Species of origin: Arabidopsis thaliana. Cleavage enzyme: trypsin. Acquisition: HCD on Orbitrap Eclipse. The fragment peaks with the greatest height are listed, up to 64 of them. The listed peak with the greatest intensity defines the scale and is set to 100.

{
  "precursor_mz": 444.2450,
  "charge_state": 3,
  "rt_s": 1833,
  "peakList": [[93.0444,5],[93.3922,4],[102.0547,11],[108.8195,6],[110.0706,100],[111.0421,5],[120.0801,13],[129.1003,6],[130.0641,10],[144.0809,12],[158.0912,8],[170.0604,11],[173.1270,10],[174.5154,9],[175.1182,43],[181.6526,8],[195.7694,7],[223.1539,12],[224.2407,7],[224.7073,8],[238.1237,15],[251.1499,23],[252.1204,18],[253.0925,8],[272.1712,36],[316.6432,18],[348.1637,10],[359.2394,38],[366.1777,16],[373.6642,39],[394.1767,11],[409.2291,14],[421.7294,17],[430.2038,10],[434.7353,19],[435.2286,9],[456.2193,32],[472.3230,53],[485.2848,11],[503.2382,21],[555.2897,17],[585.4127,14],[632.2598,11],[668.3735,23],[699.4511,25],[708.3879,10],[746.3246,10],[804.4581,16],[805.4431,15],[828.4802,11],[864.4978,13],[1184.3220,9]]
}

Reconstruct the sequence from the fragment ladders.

Converting the precursor at m/z 444.2450 (3+) to neutral mass gives 1329.713 Da.

y series, reading in from the C-terminus, initial value water plus a proton (19.018):
y1 175.1182: +156.1004 = R
y3 359.2394: +184.1212 = a mass that would fit A + L/I
y4 472.3230: +113.0836 = L/I
y5 585.4127: +113.0897 = L/I
y6 699.4511: +114.0384 = N
y7 828.4802: +129.0291 = E
From the last y ion to the whole peptide (MH+): 502.24 = a gap of unknown composition

b ions, from the N-terminus, starting at a proton (1.007):
b2 251.1499: +250.1426 = a mass that would fit H + L/I
b3 366.1777: +115.0278 = D
b4 503.2382: +137.0605 = H
b6 746.3246: +243.0864 = a mass that would fit D + Q, or E + N, or G + W

Together the steps give {250.1426}DHENLL{184.1212}R, with each open stretch written as its mass. Leu and Ile weigh the same, so both are written L.

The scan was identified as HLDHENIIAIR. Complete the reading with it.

250.1426 Da is HL, whose residues add up to 250.143.
184.1212 Da is AI, whose residues add up to 184.121.
The whole peptide comes to 1329.715 Da, against 1329.713 measured.

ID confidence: 0.99
Labelled peaks: 102.05 = immonium E, 110.07 = immonium H, 158.09 = y1-17, 175.12 = y1, 223.15 = a2, 251.15 = b2, 252.12 = b4^2, 253.09 = DH internal, 316.64 = b5^2, 348.16 = b3-18, 359.24 = y3, 366.18 = b3, 373.66 = b6^2, 430.20 = b7^2, 472.32 = y4, 503.24 = b4, 585.41 = y5, 699.45 = y6, 746.32 = b6, 828.48 = y7